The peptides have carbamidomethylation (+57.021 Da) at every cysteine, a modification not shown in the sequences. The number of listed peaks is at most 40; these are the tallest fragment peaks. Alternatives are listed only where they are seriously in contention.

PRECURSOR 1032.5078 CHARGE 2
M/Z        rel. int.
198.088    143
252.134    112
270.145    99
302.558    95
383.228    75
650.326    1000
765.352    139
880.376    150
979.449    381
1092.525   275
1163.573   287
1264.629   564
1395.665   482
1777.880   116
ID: ASGAPATLMTALVDDPTGYGR 90%
Molecular formula: C88H142N24O31S; Calculated mass: 2062.9994 Da; Precursor mass error: +0.8 ppm; Bond coverage: 9 of 20; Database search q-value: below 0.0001; Neutral mass: 2063.001 Da; Residues whose order the peaks leave open: A1-A4, P5-L8, P16-R21
Fragment assignments:
198.088	b3-H2O
252.134	internal-PAT-H2O
270.145	internal-PAT
383.228	internal-PATL
650.326	y6
765.352	y7
880.376	y8
979.449	y9
1092.525	y10
1163.573	y11
1264.629	y12
1395.665	y13
1777.880	y17

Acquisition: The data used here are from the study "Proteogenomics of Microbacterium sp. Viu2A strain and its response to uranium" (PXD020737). The sample is from Microbacterium sp. The sample: strain: Viu2A. The peptides result from digestion with trypsin. The spectra were recorded on Q Exactive HF.